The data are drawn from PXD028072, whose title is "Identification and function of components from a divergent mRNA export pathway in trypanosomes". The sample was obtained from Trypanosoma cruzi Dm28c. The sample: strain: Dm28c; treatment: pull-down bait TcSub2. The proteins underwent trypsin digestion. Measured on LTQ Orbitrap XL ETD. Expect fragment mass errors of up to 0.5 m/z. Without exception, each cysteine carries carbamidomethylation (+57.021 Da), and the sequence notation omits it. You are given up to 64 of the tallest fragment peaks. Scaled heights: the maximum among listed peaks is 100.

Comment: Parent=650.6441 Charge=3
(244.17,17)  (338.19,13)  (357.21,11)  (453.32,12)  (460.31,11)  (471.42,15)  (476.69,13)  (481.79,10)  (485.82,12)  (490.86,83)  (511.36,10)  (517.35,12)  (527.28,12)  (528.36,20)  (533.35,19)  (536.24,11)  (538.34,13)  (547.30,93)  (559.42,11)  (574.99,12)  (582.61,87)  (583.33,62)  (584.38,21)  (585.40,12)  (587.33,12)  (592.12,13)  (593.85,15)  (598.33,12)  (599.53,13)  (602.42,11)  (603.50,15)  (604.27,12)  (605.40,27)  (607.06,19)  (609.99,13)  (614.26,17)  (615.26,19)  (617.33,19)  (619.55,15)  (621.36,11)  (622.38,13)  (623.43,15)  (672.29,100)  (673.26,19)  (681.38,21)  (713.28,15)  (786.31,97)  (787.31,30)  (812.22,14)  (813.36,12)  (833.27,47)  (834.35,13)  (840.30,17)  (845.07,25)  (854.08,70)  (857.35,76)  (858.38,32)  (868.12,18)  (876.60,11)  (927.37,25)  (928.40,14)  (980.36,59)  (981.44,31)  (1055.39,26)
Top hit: M(+15.99)LKDAEEFLANPDSEPK
Match probability: 99%
PTMs: oxidation on M1
Elemental formula: C84H132N20O31S
Matched intensity: 56%
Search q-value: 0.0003
Protein match: Uncharacterized protein (TCDM_08541, V5BGQ4)
Taxon: Trypanosoma cruzi
Order not shown by the fragments: M1-E7, P12-D13, S14-E15, P16-K17
Assignments:
y2 244.17
y4 460.31
y6 672.29
y7 786.31
y8 857.35
y9(2+) 485.82
y10(2+) 559.42
b7 833.27
b8 980.36
b8(2+) 490.86
b9(2+) 547.30
b10(2+) 582.61
b15(2+) 854.08
b8-H2O(2+) 481.79
b9-H2O(2+) 538.34
y6 M+1 673.26
y7 M+1 787.31
b7 M+1 834.35
y8 M+1 858.38
b8 M+1 981.44